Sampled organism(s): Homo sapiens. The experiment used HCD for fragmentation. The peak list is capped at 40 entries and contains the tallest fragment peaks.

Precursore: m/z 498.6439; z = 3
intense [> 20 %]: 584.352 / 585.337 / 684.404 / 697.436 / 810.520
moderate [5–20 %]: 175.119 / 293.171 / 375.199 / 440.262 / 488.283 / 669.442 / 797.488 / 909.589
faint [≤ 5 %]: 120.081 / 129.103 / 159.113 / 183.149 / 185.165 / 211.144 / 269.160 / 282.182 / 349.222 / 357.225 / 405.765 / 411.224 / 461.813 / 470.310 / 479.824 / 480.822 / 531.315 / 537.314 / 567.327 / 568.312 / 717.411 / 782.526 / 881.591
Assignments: 175.119 (y1), 183.149 (internal-PL-CO), 211.144 (internal-PL), 282.182 (internal-PLA), 293.171 (y5(2+)), 349.222 (b6(2+)), 357.225 (b3), 375.199 (y3), 405.765 (b7(2+)), 411.224 (internal-PLAE), 470.310 (b4), 488.283 (y4), 567.327 (b5-NH3), 568.312 (y5-NH3), 584.352 (b5), 585.337 (y5), 669.442 (a6), 684.404 (y6), 697.436 (b6), 782.526 (a7), 797.488 (y7), 810.520 (b7), 881.591 (a8), 909.589 (b8)
Putative peptide: RSIINIIVPLAER (prob. 99%)
Molecular formula: C67H120N20O18; Bond coverage: 9 of 12; Residues whose order the peaks leave open: R1-I3, A11-E12